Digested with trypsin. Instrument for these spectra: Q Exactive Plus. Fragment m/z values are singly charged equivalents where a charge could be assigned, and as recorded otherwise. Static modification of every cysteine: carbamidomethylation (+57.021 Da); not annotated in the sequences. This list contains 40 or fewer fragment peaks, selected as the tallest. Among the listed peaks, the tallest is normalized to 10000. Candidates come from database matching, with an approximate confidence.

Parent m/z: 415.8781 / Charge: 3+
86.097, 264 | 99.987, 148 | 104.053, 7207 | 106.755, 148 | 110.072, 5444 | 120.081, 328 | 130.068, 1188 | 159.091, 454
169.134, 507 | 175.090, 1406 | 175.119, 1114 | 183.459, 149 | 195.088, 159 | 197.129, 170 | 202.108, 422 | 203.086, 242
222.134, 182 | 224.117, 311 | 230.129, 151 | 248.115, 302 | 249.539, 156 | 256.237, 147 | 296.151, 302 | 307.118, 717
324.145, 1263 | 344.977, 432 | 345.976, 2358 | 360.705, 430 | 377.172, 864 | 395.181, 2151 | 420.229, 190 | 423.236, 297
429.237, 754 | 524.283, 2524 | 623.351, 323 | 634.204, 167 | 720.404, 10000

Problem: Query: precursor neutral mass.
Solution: Using (m/z − 1.00728) × 3, the mass is 1244.612 Da.

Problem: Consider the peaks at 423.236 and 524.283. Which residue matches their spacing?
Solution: Peak-to-peak difference 101.047; matches threonine (T), residue mass 101.048.

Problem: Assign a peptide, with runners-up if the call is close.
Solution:
1. MAWHPVTFTR (99%)

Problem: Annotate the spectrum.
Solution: 175.119 = y1+ | 423.236 = y3+ | 524.283 = y4+ | 623.351 = y5+ | 720.404 = y6+ | 360.705 = y6++ | 429.237 = y7++ | 203.086 = b2+ | 420.229 = y7-H2O++ | 175.090 = a2+ | 169.134 = int. PV-CO | 197.129 = int. PV | 296.151 = int. WH-CO | 324.145 = int. WH | 395.181 = int. AWH | 104.053 = immonium M | 110.072 = immonium H | 120.081 = immonium F | 159.091 = immonium W

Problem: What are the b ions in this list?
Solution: b2.

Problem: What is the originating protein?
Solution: succinate dehydrogenase (sdhA, A0A060HMQ1), residues 553 to 562.